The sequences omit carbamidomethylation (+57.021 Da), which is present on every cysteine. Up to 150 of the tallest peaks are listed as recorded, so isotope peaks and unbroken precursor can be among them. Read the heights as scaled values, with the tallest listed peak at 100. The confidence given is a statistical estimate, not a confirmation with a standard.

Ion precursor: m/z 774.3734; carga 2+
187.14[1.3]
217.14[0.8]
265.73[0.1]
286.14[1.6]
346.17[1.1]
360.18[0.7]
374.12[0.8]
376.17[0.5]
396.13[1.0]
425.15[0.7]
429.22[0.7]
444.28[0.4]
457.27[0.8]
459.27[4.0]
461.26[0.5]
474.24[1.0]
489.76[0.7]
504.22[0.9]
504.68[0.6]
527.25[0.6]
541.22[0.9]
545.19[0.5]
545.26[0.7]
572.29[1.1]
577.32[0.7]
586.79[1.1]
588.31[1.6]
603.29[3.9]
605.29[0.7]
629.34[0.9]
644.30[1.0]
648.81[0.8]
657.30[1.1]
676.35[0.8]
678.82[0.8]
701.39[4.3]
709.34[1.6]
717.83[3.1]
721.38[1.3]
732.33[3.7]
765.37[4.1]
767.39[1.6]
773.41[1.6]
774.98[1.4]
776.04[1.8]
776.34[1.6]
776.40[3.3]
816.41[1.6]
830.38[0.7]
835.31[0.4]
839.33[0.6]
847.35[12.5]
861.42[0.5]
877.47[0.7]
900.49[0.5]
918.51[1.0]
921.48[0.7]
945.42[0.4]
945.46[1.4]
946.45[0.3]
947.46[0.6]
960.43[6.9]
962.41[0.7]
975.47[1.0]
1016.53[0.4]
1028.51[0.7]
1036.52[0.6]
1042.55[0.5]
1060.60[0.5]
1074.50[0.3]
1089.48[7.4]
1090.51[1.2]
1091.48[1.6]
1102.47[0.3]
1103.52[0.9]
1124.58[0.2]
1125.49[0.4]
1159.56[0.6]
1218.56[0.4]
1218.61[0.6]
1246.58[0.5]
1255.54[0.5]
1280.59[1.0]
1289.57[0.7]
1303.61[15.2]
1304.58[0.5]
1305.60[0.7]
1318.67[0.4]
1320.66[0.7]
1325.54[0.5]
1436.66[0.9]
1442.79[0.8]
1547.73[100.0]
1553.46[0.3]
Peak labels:
m/z 1547.73: prec
m/z 1303.61: y10
m/z 847.35: y7
m/z 1089.48: y9
m/z 960.43: y8
m/z 701.39: b5
m/z 765.37: prec-H2O^2+
m/z 459.27: b3
m/z 603.29: y5
m/z 732.33: y6
m/z 717.83: y11^2+
m/z 588.31: b4
m/z 816.41: b6
m/z 945.46: b7
m/z 572.29: int(K[+86.0368]ELD)
m/z 474.24: y4
m/z 217.14: a2
m/z 457.27: int(K[+86.0368]EL)
m/z 374.12: int(DEE)
m/z 1074.50: b8
Candidate sequences:
* IMK[+86.0368]ELDEEGNQR, fairly confident
Modifications: hydroxyisobutyrylation on K3
Elemental formula: C63H106N18O25S
Calculated mass: 1546.7297 Da
Precursor mass error: +1.6 ppm
Explained intensity: 74%
Backbone bonds with an ion: 8 of 11
Observed mass: 1546.732 Da
Order taken from the database: G9-R12

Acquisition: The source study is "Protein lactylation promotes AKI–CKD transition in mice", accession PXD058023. Organism(s): Mus musculus. Sample details: material: kidney. Enzymatic digestion was performed using trypsin. The spectra were recorded on timsTOF Pro. Peaks come from MaxQuant's processed lists, in which most multiply charged fragments are given as 1+.